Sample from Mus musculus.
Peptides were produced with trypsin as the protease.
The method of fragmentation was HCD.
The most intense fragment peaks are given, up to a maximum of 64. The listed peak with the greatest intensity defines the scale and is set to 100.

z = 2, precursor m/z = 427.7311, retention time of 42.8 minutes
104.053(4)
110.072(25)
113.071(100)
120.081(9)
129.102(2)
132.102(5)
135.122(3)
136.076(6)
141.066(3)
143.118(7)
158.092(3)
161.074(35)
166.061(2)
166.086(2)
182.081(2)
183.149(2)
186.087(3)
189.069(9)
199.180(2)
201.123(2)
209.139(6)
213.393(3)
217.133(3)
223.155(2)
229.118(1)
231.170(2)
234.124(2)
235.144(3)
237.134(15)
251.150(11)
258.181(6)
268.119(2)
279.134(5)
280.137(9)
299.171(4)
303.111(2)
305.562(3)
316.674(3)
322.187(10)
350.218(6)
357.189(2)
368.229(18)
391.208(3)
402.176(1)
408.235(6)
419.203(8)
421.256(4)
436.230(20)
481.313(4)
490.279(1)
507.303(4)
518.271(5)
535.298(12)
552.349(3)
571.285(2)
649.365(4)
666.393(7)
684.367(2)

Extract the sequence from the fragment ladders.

Neutral mass 853.448 Da (precursor m/z 427.7311, 2+).

From a start of water plus a proton (19.018), the y ions read from the C-terminal end:
y1 132.102: +113.084 = L/I
y2 231.170: +99.068 = V
y3 368.229: +137.059 = H
y4 481.313: +113.084 = L/I
y5 552.349: +71.036 = A
y6 666.393: +114.044 = N
MH+ exceeds the last y ion by 188.06, corresponding to a gap that fits G + M, or S + T (order open)

Beginning at a proton (1.007), read the b ions from the N-terminus:
b2 189.069: +188.062 = a gap that fits G + M, or S + T (order open)
b3 303.111: +114.042 = N

These steps get as far as [188.062 Da]NALHVL, leaving the gaps open. Each L may be isoleucine.

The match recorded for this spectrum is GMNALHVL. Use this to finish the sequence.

188.062 Da is GM, whose residues add up to 188.062.
Peptide mass: 853.448 Da (calculated).

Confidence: very high
Assigned peaks: immonium M at 104.05 | immonium H at 110.07 | y1 at 132.10 | a2 at 161.07 | b2 at 189.07 | y2 at 231.17 | NAL internal at 299.17 | b3 at 303.11 | ALH internal at 322.19 | y3-H2O at 350.22 | y3 at 368.23 | ALHV internal at 421.26 | NALH internal at 436.23 | y4 at 481.31 | y5 at 552.35 | y6-NH3 at 649.37 | y6 at 666.39